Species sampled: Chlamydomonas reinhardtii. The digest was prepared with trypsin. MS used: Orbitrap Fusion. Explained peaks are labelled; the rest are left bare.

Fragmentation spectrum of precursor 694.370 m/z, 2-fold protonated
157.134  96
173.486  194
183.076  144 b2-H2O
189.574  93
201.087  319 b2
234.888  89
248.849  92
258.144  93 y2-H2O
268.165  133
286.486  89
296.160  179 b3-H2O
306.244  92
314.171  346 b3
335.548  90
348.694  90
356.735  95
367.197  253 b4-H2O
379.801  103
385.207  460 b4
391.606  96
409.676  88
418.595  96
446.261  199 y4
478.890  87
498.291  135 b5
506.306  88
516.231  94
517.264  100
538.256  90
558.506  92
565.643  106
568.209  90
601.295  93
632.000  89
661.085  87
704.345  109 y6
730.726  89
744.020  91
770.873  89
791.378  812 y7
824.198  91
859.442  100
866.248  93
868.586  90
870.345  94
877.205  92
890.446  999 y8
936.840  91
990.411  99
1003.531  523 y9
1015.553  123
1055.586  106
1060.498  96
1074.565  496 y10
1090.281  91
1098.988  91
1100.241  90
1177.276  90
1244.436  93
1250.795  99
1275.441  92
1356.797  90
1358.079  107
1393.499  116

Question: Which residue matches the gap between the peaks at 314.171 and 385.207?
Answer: For a gap of 71.036, the match is alanine (A), with residue mass 71.037.

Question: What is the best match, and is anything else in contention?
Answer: EALAIVSEEGLEK
Assignment confidence: 99%

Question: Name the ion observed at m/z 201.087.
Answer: The peak at m/z 201.087 is the ion b2, which here means the first 2 residues (EA), charge 1+.

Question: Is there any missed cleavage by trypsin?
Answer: No.

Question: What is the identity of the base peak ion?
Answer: m/z 890.446 is identified as y8, representing the last 8 residues (VSEEGLEK), charge 1+.

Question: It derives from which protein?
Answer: alanine--glyoxylate transaminase (CHLRE_06g294650v5, A8JFJ2), residues 306 to 318.